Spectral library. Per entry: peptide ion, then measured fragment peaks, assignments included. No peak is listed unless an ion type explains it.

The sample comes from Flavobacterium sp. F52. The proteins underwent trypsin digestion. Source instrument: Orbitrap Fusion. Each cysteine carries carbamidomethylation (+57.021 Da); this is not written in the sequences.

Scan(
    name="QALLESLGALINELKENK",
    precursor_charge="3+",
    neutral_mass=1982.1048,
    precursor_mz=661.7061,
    m_z=np.array([296.161, 313.187, 409.241, 494.279, 494.777, 518.291, 538.290, 550.818, 586.337, 614.844, 624.334, 625.319, 631.376, 655.704, 656.037, 671.388, 671.890, 714.904, 737.413, 760.418, 770.421, 779.424, 794.436, 835.966, 857.439, 865.475, 874.462, 883.485, 892.511, 893.008, 978.561, 987.547, 1100.629, 1101.631, 1228.688]),
    y=np.array([14, 27, 12, 10, 11, 22, 8, 19, 13, 29, 13, 13, 22, 75, 100, 19, 24, 61, 8, 23, 26, 81, 27, 47, 13, 33, 71, 12, 24, 36, 29, 49, 11, 12, 10]),
    ann=["b_3-NH3", "b_3", "b_4-NH3", "y_8^2+", "y_8^2+ 13C", "y_4", "b_5-NH3", "y_9^2+", "y_10^2+", "y_11^2+", "b_6-H2O", "b_6-NH3", "y_5", "precursor-H2O^3+", "precursor-NH3^3+", "y_12^2+", "y_12^2+ 13C", "y_13^2+", "b_7-H2O", "y_6", "y_14-H2O^2+", "y_14^2+", "b_8-H2O", "y_15^2+", "y_7-NH3", "b_9-H2O", "y_7", "b_9", "y_16^2+", "y_16^2+ 13C", "b_10-H2O", "y_8", "y_9", "y_9 13C", "y_11"]
)
Est. probability: 99%